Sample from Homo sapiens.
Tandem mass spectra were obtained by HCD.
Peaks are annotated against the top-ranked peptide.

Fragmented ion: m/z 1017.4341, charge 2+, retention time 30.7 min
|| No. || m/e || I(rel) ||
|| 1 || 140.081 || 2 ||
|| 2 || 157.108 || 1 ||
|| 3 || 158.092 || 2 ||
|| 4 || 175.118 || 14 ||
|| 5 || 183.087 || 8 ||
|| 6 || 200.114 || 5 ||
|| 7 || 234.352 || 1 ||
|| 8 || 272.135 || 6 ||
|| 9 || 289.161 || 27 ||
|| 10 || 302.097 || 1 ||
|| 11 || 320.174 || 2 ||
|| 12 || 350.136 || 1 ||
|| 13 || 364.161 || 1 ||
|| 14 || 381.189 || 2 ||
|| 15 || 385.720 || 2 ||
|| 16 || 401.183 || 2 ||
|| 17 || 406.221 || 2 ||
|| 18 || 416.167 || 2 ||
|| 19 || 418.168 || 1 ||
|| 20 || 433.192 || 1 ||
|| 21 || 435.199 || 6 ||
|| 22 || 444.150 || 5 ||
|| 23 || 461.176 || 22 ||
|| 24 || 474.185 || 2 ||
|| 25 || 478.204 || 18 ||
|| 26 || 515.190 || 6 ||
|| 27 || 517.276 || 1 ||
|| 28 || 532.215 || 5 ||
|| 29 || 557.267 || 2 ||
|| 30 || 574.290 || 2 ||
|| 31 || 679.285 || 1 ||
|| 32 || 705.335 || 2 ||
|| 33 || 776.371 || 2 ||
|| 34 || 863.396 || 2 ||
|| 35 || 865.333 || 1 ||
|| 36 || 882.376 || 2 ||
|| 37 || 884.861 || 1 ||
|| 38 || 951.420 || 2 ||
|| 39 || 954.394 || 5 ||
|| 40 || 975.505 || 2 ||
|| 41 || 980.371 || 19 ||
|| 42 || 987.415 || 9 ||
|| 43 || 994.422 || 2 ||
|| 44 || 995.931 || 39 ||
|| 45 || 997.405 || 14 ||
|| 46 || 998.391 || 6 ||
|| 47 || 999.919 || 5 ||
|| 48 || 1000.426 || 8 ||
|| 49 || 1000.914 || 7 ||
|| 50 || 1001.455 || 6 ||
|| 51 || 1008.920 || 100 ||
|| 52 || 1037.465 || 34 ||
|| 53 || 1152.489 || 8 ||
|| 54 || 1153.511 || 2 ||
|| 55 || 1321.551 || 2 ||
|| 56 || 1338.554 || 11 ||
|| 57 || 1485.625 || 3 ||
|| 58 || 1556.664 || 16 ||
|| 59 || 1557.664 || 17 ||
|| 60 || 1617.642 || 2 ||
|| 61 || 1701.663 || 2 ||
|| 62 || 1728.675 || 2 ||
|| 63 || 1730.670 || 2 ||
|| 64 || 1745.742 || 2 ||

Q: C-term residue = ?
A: R (arginine).

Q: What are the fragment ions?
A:
175.118: y1 +R
289.161: y2 +N
517.276: y4 +VE
574.290: y5 +G
705.335: y6 +M
776.371: y7 +A
863.396: y8 +S
1037.465: y10 +SS
1152.489: y11 +D
1338.554: y13 +GE
1485.625: y14 +F
1556.664: y15 +A
200.114: b1 +(+43.01)-R
478.204: b3 +YD
882.376: b7
997.405: b8 +D
157.108: y1-H2O
158.092: y1-NH3
272.135: y2-NH3
557.267: y5-NH3
461.176: b3-NH3
532.215: b4-NH3
679.285: b5-NH3
980.371: b8-NH3
1728.675: b16-NH3
1008.920: p-NH3 2+
302.097: internal GED
350.136: internal YDA
1557.664: y15 isotope

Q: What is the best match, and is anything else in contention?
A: (+43.01)-RYDAFGEDSSSAMGVENR [secure]

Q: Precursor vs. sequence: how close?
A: The calculated m/z is 1017.4345, so the error is -0.4 ppm.

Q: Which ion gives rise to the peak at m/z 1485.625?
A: At m/z 1485.625: y14, corresponding to the last 14 residues (FGEDSSSAMGVENR), charge 1+.